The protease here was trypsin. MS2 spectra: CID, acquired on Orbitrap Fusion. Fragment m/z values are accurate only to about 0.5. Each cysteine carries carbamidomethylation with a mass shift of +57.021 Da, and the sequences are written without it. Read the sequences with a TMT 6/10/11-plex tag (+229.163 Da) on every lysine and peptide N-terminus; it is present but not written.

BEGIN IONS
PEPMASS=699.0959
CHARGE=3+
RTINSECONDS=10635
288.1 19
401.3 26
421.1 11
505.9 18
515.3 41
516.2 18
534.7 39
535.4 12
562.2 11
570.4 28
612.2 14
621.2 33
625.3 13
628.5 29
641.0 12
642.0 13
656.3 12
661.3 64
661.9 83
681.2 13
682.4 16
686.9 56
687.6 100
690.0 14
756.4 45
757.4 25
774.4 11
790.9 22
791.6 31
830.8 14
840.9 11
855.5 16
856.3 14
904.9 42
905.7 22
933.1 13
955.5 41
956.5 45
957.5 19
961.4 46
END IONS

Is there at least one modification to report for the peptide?
The answer is no.

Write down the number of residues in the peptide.
The peptide is 17 residues long.

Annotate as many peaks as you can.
[(288.1, "y2"), (401.3, "y3"), (515.3, "y4"), (756.4, "y6"), (855.5, "y7"), (956.5, "y8"), (955.5, "b7"), (534.7, "b8(2+)"), (570.4, "b9(2+)"), (621.2, "b10(2+)"), (790.9, "b13(2+)"), (904.9, "b15(2+)"), (961.4, "b16(2+)"), (661.3, "b11-H2O(2+)"), (628.5, "y11(2+) or y5"), (516.2, "y4 13C"), (757.4, "y6 13C"), (957.5, "y8 13C")]

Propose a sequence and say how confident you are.
ILLDGVDIATVQLNLLR
Probability correct: 0.99

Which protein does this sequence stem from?
Multidrug resistance-associated protein 5 (PAPYR_4694, A0ABQ8UJI5), residues 219 to 235.

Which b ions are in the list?
b7, b8, b9, b10, b13, b15 and b16.